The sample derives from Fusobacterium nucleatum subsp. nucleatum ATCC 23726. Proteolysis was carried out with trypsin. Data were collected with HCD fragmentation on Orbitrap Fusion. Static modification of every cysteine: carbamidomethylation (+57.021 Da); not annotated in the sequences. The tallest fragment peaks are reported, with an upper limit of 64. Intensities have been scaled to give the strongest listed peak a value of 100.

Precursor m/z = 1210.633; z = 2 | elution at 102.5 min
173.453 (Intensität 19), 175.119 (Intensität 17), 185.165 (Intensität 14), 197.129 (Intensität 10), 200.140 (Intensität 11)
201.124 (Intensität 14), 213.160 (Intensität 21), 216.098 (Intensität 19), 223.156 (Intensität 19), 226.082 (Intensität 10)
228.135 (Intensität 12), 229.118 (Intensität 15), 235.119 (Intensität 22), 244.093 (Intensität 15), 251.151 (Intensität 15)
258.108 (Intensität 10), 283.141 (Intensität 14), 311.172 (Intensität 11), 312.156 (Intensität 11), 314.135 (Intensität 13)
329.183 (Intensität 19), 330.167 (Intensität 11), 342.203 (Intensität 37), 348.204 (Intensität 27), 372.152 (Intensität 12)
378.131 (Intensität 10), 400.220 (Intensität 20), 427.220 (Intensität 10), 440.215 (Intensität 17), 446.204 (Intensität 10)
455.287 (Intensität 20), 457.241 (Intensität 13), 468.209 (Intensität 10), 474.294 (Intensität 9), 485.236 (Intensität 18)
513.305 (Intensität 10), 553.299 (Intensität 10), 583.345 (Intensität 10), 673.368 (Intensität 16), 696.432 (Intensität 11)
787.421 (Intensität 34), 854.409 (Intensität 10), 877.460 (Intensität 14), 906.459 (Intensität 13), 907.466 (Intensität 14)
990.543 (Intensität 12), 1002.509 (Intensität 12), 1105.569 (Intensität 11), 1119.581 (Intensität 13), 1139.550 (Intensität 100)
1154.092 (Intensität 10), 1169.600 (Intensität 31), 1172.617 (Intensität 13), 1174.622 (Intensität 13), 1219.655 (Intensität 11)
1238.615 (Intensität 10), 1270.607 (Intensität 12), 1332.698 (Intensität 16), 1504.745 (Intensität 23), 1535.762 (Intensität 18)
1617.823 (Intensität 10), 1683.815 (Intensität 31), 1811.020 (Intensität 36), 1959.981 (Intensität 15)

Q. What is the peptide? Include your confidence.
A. IPHIGGVEIGDNVEIGALTTVCR - confident, 99%

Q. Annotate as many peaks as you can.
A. {"175.12": "y1", "877.46": "y8", "990.54": "y9", "1119.58": "y10", "1332.70": "y12", "1504.75": "y14", "1617.82": "y15", "1959.98": "y19", "1105.57": "y21(2+)", "1154.09": "y22(2+)", "348.20": "b3"}

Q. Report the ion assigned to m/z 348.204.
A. Peak m/z 348.204 -> b3: the first 3 residues (IPH), charge 1+.

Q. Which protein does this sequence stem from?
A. Putative UDP-3-O-[3-hydroxymyristoyl] glucosamine N-acyltransferase (lpxD2, D5RFG9), residues 184 to 206.

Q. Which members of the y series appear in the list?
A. y1, y8, y9, y10, y12, y14, y15, y19, y21 and y22.